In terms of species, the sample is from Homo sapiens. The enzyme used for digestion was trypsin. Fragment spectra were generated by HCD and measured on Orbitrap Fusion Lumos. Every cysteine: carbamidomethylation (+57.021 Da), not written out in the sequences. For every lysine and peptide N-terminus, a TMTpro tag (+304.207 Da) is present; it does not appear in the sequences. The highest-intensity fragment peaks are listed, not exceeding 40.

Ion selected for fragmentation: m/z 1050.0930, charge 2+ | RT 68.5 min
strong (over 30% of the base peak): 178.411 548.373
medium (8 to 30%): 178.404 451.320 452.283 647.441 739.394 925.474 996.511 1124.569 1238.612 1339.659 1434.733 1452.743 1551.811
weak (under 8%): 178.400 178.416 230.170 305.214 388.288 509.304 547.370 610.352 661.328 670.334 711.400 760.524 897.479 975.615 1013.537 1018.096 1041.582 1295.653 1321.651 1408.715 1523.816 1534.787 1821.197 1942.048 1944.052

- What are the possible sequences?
  FGTEWAQNTIVPK (prob. 0.99)

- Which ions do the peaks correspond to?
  {"305.214": "whole tag", "451.320": "y1", "452.283": "b1", "509.304": "b2", "548.373": "y2", "610.352": "b3", "647.441": "y3", "711.400": "a4", "739.394": "b4", "760.524": "y4", "897.479": "a5", "925.474": "b5", "975.615": "y6", "996.511": "b6", "1041.582": "precursor-NH3++", "1124.569": "b7", "1238.612": "b8", "1321.651": "b9-H2O", "1339.659": "b9", "1434.733": "b10-H2O", "1452.743": "b10", "1523.816": "a11", "1534.787": "b11-NH3", "1551.811": "b11"}

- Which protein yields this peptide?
  Serine/threonine-protein phosphatase 2A 65 kDa regulatory subunit A beta isoform (PPP2R1B, P30154), residues 485 to 497.